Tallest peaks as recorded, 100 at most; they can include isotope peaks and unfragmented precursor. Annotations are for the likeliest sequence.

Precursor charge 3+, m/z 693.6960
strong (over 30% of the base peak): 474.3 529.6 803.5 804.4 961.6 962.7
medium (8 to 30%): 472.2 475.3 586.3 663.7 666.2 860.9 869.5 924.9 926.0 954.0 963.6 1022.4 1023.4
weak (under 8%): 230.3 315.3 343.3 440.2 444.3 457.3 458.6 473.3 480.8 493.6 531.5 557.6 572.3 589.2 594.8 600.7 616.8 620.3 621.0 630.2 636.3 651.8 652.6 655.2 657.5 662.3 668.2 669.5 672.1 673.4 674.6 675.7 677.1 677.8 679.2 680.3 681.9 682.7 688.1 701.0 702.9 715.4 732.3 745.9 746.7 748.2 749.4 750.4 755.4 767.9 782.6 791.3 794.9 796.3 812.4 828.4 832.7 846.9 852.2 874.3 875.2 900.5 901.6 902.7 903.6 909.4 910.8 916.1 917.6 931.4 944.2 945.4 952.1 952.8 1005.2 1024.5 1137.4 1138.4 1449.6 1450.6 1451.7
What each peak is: {"474.3": "y4", "589.2": "y5 +D", "909.4": "y7 +C(cam)C(cam)", "1022.4": "y8 +L", "1137.4": "y9 +D", "804.4": "y11++ +IK(tmt)", "343.3": "b1 +(tmt)-I", "529.6": "b5++", "586.3": "b6++ +L", "666.2": "b7++ +C(cam)", "745.9": "b8++ +C(cam)", "803.5": "b9++ +D", "860.9": "b10++ +N", "924.9": "b11++ +Q", "732.3": "y6-NH3", "315.3": "a1", "472.2": "b2 or b4++", "475.3": "y4 13C", "1023.4": "y8 13C", "1138.4": "y9 13C"}
Peptide call: (tmt)-IEIK(tmt)DLC(cam)C(cam)DNQGR
Certainty: 0.99
Modified residues: a TMT 6/10/11-plex tag on the N-terminus, a TMT 6/10/11-plex tag on K4, carbamidomethylation on C7 and carbamidomethylation on C8 | Calculated monoisotopic mass: 2078.0654 Da | Error: +0.4 ppm | Source protein: Ribosomal lysine N-methyltransferase 4 (RKM4, Q12504) | Protein's organism: Saccharomyces cerevisiae | Precursor neutral mass: 2078.066 Da | Order not fixed by the main ion series: I3-K4, G12-R13

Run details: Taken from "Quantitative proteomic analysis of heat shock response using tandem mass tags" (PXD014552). Material from Saccharomyces cerevisiae was analysed. Sample details: run type: fraction series; method: TMT 2-plex, multinotch SPS-MS3, Orbitrap Fusion; fraction: super-fraction 5. Fragment tolerance: 0.5 m/z.